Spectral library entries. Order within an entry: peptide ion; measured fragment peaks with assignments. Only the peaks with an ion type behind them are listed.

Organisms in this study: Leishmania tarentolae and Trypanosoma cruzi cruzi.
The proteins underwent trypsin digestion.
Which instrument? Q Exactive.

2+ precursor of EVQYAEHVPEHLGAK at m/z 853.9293
129.102 = 9 = y_1-H2O,
201.123 = 14 = a_2,
211.108 = 8 = b_2-H2O,
275.172 = 29 = y_3,
339.167 = 28 = b_3-H2O,
357.176 = 25 = b_3,
388.256 = 17 = y_4,
502.236 = 8 = b_4-H2O,
525.316 = 15 = y_5,
660.298 = 8 = b_11++,
675.849 = 17 = y_12++,
731.362 = 17 = y_13-NH3++,
739.878 = 11 = y_13++,
751.412 = 100 = y_7,
789.416 = 9 = y_14++,
829.383 = 15 = a_7,
844.926 = 40 = parent-H2O++,
850.481 = 26 = y_8,
857.377 = 20 = b_7,
956.449 = 22 = b_8,
987.540 = 24 = y_9,
1116.582 = 20 = y_10,
1187.611 = 21 = y_11,
1319.626 = 9 = b_11,
1350.691 = 18 = y_12
Est. probability: 99%

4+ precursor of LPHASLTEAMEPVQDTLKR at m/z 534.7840
169.134 = 61 = internal PV-CO,
175.090 = 24 = internal AM-CO,
175.119 = 35 = y_1,
183.150 = 13 = a_2,
197.129 = 29 = internal PV,
203.085 = 20 = internal AM,
233.095 = 21 = internal ME-CO,
235.118 = 18 = internal PH,
261.091 = 26 = internal ME,
325.186 = 11 = internal PVQ,
380.717 = 11 = y_6++,
430.252 = 11 = y_7++,
478.780 = 100 = y_8++,
506.272 = 18 = b_5,
517.351 = 27 = y_4,
608.821 = 10 = y_10++,
619.356 = 15 = b_6,
632.373 = 39 = y_5,
702.396 = 21 = b_7-H2O,
743.411 = 12 = y_6-NH3,
760.432 = 79 = y_6,
849.446 = 26 = b_8,
859.499 = 24 = y_7,
920.485 = 35 = b_9,
956.552 = 64 = y_8
Est. probability: 99%